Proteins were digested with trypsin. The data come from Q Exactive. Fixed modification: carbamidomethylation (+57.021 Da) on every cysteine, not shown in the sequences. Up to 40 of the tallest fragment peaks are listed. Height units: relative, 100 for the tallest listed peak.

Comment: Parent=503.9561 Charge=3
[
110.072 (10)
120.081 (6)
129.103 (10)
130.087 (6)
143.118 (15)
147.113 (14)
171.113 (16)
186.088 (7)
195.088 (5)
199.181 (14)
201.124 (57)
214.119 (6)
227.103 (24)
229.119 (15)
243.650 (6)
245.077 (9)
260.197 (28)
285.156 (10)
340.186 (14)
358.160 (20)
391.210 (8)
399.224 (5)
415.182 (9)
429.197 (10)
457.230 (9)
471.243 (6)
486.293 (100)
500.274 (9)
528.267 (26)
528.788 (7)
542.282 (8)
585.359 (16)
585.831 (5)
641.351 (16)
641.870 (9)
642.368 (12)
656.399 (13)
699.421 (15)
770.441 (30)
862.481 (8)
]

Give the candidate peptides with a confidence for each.
VAIDELVNAVPEIK 99%

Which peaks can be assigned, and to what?
129.103: y_1-H2O
130.087: y_1-NH3
143.118: a_2
147.113: y_1
171.113: b_2
186.088: int NA
201.124: int ID-CO
214.119: int VN
227.103: int PE
229.119: int ID
243.650: y_4 2+
245.077: int DE
260.197: y_2
285.156: int VNA
340.186: int PEI
358.160: int IDE
399.224: b_4
429.197: int AIDE
457.230: int DELV
471.243: int IDEL
486.293: y_4
500.274: a_5
528.267: b_5
585.359: y_5
641.351: b_6
656.399: y_6
770.441: y_7

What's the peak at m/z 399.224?
m/z 399.224, ion b_4, the first 4 residues (VAID), charge 1+.